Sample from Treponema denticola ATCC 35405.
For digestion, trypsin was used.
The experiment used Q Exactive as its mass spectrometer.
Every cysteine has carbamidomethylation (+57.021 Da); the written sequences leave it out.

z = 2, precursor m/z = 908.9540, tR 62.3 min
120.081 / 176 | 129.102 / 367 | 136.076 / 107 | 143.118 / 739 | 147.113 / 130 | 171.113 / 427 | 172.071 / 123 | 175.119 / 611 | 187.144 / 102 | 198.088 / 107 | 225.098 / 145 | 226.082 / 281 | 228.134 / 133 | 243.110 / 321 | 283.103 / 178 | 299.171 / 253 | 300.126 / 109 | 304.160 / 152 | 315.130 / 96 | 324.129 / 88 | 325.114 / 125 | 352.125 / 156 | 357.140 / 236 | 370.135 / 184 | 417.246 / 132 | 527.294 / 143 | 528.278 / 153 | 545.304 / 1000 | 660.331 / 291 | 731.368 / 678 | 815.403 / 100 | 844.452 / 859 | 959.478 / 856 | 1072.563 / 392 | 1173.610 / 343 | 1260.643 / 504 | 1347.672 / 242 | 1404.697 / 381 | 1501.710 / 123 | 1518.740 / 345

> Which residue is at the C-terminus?
Arginine, written R.

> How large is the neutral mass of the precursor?
The value is 1815.893 Da, the product of (m/z − 1.00728) and 2.

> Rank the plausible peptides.
AVQNGSSTIDIADQLER, 99%

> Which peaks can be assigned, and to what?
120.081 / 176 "unassigned" | 129.102 / 367 "unassigned" | 136.076 / 107 "unassigned" | 143.118 / 739 "a2+" | 147.113 / 130 "unassigned" | 171.113 / 427 "b2+" | 172.071 / 123 "internal NG" | 175.119 / 611 "y1+" | 187.144 / 102 "unassigned" | 198.088 / 107 "unassigned" | 225.098 / 145 "unassigned" | 226.082 / 281 "unassigned" | 228.134 / 133 "internal VQ" | 243.110 / 321 "internal QN" | 283.103 / 178 "unassigned" | 299.171 / 253 "b3+" | 300.126 / 109 "unassigned" | 304.160 / 152 "y2+" | 315.130 / 96 "internal ADQ" | 324.129 / 88 "unassigned" | 325.114 / 125 "unassigned" | 352.125 / 156 "unassigned" | 357.140 / 236 "unassigned" | 370.135 / 184 "unassigned" | 417.246 / 132 "y3+" | 527.294 / 143 "y4-H2O+" | 528.278 / 153 "y4-NH3+" | 545.304 / 1000 "y4+" | 660.331 / 291 "y5+" | 731.368 / 678 "y6+" | 815.403 / 100 "unassigned" | 844.452 / 859 "y7+" | 959.478 / 856 "y8+" | 1072.563 / 392 "y9+" | 1173.610 / 343 "y10+" | 1260.643 / 504 "y11+" | 1347.672 / 242 "y12+" | 1404.697 / 381 "y13+" | 1501.710 / 123 "y14-NH3+" | 1518.740 / 345 "y14+"

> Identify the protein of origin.
YokE-like PH domain-containing protein (TDE_0806, Q73PJ3), residues 141 to 157.

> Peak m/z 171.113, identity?
m/z 171.113 is labelled b2+, which refers to the first 2 residues (AV), charge 1+.

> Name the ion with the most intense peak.
At m/z 545.304: y4+, corresponding to the last 4 residues (QLER), charge 1+.

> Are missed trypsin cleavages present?
None present.